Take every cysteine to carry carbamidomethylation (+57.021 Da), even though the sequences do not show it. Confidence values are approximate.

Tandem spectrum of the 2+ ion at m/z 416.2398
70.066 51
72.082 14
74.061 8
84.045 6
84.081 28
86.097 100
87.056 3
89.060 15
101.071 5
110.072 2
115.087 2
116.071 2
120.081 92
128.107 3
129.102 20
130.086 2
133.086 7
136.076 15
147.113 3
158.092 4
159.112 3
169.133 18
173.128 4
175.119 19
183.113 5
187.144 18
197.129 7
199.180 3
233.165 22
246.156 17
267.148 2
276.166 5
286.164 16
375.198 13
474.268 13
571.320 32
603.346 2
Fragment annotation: 175.119 -> y1 +R, 246.156 -> y2 +A, 375.198 -> y3 +E, 474.268 -> y4 +V, 571.320 -> y5 +P, 286.164 -> y5 2+, 158.092 -> y1-NH3, 233.165 -> a2, 169.133 -> internal PV-CO, 197.129 -> internal PV, 70.066 -> Imm-P, 72.082 -> Imm-V, 84.045 -> Imm-E-H2O, 86.097 -> Imm-L/I, 120.081 -> Imm-F
Putative IDs: {"LFPVEAR": "80%"}

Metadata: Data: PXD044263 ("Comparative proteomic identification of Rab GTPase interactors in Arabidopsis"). Derived from Arabidopsis thaliana. Conditions of this sample: strain: Col-0; material: roots; treatment: naphthyl acetic acid; dose: 5 µM; time: 3 days after treatment (17 days growth); medium: 0.3x Murashige and Skoog, 1% sucrose, liquid; extract: anti-GFP co-immunoprecipitation of crosslinked microsomes. Peptides were produced with trypsin as the protease. Instrument = Q Exactive.